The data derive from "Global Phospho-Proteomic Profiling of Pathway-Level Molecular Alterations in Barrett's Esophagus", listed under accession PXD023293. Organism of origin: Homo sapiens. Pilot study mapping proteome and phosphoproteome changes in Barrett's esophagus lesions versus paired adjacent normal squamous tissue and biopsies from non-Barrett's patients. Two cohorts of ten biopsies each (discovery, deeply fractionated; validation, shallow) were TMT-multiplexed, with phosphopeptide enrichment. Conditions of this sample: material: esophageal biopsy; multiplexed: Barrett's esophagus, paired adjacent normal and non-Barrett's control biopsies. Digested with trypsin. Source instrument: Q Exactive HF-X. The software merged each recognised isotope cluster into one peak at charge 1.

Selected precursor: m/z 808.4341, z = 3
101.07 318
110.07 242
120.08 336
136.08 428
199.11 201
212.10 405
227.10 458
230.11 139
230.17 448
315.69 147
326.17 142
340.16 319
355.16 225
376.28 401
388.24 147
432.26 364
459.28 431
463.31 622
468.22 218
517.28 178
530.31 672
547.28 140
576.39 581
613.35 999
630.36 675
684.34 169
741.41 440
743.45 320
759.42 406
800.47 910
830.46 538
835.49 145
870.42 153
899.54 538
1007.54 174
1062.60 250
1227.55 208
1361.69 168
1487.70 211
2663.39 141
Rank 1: (tmt)-AESLIGVYPEQGDC(cam)VISK(tmt) (prob. 99%)
Molecular formula: C101[13C]8H177N23[15N]2O34S
Error: -0.6 ppm
Matched intensity: 46%
Bonds covered: 11 of 17
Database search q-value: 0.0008
Protein: Structural maintenance of chromosomes protein 1A (SMC1A, Q14683)
Protein positions: 1197-1214
Species: Homo sapiens
Measured neutral mass: 2422.280 Da
Stretches of unproven order: A1-S3, P9-Q11, G12-D13, C14-V15
Peak labels:
800.47: b6
630.36: b4
463.31: y2
576.39: y3
899.54: b7
230.17: cleaved tag
136.08: immonium Y
376.28: y1
743.45: b5
101.07: immonium Q
1062.60: b8
355.16: internal PEQ
517.28: b3
1007.54: y7
1361.69: y10
835.49: y5